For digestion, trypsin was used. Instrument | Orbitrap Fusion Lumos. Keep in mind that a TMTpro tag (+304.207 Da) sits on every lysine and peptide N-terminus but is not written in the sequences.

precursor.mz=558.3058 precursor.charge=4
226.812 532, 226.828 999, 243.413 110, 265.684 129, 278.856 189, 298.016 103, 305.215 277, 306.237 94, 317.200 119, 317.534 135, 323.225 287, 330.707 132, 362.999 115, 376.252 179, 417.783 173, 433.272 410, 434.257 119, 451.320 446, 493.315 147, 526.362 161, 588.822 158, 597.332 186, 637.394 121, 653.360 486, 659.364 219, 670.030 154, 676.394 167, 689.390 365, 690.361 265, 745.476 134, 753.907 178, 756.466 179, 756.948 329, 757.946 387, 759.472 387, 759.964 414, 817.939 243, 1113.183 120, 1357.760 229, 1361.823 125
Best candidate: AGYGAEAIEDDAKRR (confidence 99%)
Chemical formula: C83[13C]14H158N24[15N]4O31
Calculated mass: 2229.1999 Da
Mass error: -2.6 ppm
Matched intensity: 32%
Labelled peaks: 278.856 -> y4(3+), 305.215 -> whole tag, 317.200 -> y5(3+), 317.534 -> y5(3+)+i, 376.252 -> b1, 417.783 -> y4(2+), 433.272 -> b2, 588.822 -> y7-NH3(2+), 597.332 -> y7(2+), 653.360 -> b4, 689.390 -> y9(2+), 753.907 -> y10(2+), 817.939 -> y12(2+)